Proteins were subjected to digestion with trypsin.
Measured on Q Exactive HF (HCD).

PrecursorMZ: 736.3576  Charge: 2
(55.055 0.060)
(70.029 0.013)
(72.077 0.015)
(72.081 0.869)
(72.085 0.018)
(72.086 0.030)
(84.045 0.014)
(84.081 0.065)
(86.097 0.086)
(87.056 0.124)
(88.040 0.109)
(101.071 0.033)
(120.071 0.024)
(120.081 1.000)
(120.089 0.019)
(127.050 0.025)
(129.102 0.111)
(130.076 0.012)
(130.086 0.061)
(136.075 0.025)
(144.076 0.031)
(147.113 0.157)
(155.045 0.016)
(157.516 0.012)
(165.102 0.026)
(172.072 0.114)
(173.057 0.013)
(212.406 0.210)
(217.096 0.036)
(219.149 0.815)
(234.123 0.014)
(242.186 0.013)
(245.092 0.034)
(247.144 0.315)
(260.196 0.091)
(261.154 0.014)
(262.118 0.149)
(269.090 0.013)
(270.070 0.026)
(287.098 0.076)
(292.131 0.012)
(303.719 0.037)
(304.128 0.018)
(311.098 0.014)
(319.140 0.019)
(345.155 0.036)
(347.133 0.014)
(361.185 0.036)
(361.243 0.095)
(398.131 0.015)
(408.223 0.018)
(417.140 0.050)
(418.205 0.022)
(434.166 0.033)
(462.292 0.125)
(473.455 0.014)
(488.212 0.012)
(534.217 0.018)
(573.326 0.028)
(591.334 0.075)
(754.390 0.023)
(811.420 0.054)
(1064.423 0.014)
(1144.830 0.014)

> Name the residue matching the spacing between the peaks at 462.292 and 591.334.
Gap 129.042: glutamate (E), residue mass 129.043.

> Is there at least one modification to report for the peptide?
No.

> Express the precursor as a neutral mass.
Computed: 1470.701 Da. Method: (m/z − 1.00728) × 2.

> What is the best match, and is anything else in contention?
#1 VFNGDQGYETTLK, almost certain

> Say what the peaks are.
147.113 y1+, 260.196 y2+, 361.243 y3+, 462.292 y4+, 591.334 y5+, 754.390 y6+, 811.420 y7+, 247.144 b2+, 361.185 b3+, 418.205 b4+, 129.102 y1-H2O+, 130.086 y1-NH3+, 242.186 y2-H2O+, 573.326 y5-H2O+, 219.149 a2+, 144.076 internal NG-CO, 172.072 internal NG, 173.057 internal GD, 234.123 internal FN-CO, 262.118 internal FN, 287.098 internal NGD, 319.140 internal FNG, 434.166 internal FNGD, 72.081 imm(V), 84.045 imm(E-H2O), 84.081 imm(K-NH3), 86.097 imm(L/I), 87.056 imm(N), 88.040 imm(D), 101.071 imm(Q), 120.081 imm(F), 136.075 imm(Y)

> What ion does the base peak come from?
It is imm(F) at m/z 120.081: the immonium ion of phenylalanine.

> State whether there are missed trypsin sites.
None were missed.

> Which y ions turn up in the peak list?
y1, y2, y3, y4, y5, y6 and y7.

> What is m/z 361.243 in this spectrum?
Ion: y3+. m/z: 361.243. Corresponds to the last 3 residues (TLK), charge 1+.